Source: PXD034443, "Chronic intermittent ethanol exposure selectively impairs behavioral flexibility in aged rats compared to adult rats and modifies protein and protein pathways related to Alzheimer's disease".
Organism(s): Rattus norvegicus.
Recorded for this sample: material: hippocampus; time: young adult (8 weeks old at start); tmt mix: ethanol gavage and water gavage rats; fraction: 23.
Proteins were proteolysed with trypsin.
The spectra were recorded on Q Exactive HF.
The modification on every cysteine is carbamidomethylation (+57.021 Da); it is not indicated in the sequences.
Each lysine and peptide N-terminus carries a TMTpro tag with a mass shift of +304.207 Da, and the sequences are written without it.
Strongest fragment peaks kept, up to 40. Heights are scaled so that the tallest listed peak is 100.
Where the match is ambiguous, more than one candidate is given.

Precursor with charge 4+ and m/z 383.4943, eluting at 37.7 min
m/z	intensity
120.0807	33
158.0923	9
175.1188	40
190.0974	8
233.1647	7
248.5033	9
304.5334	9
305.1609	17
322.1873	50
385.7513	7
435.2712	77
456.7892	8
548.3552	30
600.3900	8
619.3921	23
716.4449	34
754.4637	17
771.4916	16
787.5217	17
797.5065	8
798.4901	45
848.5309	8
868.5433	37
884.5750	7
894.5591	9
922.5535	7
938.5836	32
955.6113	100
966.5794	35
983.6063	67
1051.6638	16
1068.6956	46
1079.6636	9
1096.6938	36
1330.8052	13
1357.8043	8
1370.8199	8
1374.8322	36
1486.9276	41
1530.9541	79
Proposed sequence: RRPTPALLFR, probability 0.99
Calculated mass: 1529.9479 Da
Precursor error: +0.1 ppm
Share of listed intensity explained: 72%
Bond coverage: 6 of 9
From protein: Protein phosphatase 1 regulatory subunit 1B (Ppp1r1b, Q6J4I0)
Protein positions: 31-40
Taxon: Rattus norvegicus
Observed mass: 1529.948 Da
Order not shown by the fragments: R1-T4
Explained peaks: [(120.0807, "F immonium"), (158.0923, "y1-NH3"), (175.1188, "y1"), (305.1609, "y2-NH3"), (322.1873, "y2"), (435.2712, "y3"), (456.7892, "b5++"), (548.3552, "y4"), (600.3900, "b2-NH3"), (619.3921, "y5"), (716.4449, "y6"), (797.5065, "b4-H2O"), (798.4901, "b4-NH3"), (894.5591, "b5-H2O"), (955.6113, "a6"), (966.5794, "b6-NH3"), (983.6063, "b6"), (1068.6956, "a7"), (1079.6636, "b7-NH3"), (1096.6938, "b7"), (1530.9541, "prec")]